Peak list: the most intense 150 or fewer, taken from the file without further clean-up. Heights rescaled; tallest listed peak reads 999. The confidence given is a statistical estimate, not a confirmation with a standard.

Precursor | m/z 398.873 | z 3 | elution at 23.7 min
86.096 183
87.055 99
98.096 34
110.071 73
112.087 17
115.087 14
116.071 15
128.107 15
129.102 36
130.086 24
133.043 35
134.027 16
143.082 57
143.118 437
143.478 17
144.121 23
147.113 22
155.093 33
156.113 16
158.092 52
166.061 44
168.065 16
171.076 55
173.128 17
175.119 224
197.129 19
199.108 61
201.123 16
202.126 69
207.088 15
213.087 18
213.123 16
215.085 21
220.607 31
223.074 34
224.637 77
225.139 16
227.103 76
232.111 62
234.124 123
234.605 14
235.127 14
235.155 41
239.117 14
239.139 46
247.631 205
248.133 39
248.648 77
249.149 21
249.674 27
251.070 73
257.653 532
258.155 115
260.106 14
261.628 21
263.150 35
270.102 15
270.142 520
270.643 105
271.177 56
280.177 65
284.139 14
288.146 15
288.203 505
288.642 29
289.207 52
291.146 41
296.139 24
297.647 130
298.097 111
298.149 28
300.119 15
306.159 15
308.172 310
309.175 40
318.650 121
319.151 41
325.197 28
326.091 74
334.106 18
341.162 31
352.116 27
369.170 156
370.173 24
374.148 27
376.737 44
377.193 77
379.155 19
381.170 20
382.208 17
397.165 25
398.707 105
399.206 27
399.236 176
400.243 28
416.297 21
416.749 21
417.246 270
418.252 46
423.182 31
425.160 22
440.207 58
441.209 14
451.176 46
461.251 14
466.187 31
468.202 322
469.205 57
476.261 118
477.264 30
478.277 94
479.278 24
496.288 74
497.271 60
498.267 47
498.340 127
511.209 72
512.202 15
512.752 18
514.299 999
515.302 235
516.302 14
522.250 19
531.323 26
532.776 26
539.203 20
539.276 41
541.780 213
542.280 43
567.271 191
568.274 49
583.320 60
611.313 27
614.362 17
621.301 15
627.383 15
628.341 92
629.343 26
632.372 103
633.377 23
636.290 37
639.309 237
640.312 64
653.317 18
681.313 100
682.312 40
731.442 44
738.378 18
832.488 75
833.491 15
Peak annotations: 86.10 (imm(L/I)) | 87.06 (imm(N)) | 110.07 (imm(H)) | 112.09 (imm(R-NH3)) | 133.04 (imm(C(cam))) | 143.12 (a1+) | 144.12 (a1+ isotope) | 158.09 (y1-NH3+) | 175.12 (y1+) | 199.11 (internal PE-CO) | 227.10 (internal PE) | 232.11 (internal C(cam)V-CO) | 234.61 (b3++) | 248.65 (y4-H2O++) | 249.15 (y4-H2O++ isotope) | 257.65 (y4++) | 258.16 (y4++ isotope) | 260.11 (internal C(cam)V) | 270.10 (internal HC(cam)-CO) | 271.18 (y2-NH3+) | 280.18 (a2+) | 284.14 (b4++) | 288.20 (y2+) | 289.21 (y2+ isotope) | 298.10 (internal HC(cam)) | 306.16 (y5-NH3++) | 308.17 (b2+) | 309.18 (b2+ isotope) | 341.16 (b5++) | 374.15 (internal C(cam)VN) | 381.17 (b6-NH3++) | 397.17 (internal HC(cam)V) | 399.24 (y3-H2O+) | 400.24 (y3-H2O+ isotope) | 417.25 (y3+) | 418.25 (y3+ isotope) | 440.21 (a3+) | 441.21 (a3+ isotope) | 468.20 (b3+) | 469.21 (b3+ isotope) | 496.29 (y4-H2O+) | 497.27 (y4-NH3+) | 511.21 (internal HC(cam)VN) | 512.75 (y8++) | 514.30 (y4+) | 515.30 (y4+ isotope) | 516.30 (y4+ 2nd isotope) | 539.28 (a4+) | 567.27 (b4+) | 568.27 (b4+ isotope) | 611.31 (y5-NH3+) | 628.34 (y5+) | 629.34 (y5+ isotope) | 653.32 (a5+) | 681.31 (b5+) | 682.31 (b5+ isotope)
Call: (cam)-IHC(cam)VNPEIR 0.80; else IH(cam)C(cam)VNPEIR 0.05
The site of the modification is ambiguous.
Protein match: Chromosome condensation protein dpy-27 (dpy-27, P48996) | Organism: Caenorhabditis elegans | Precursor neutral mass: 1193.597 Da

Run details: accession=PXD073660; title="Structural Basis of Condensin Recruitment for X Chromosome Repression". Sample source (organism): Caenorhabditis elegans. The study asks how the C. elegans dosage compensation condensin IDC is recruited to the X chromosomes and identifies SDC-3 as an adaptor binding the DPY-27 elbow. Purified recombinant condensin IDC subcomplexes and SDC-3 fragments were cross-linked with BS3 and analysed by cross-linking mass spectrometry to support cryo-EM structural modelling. Sample conditions: treatment: BS3 cross-linking; dose: 0.5 mM BS3; extract: in-gel trypsin digest of cross-linked bands. Proteins were subjected to digestion with trypsin. The mass spectrometer was Orbitrap Ascend.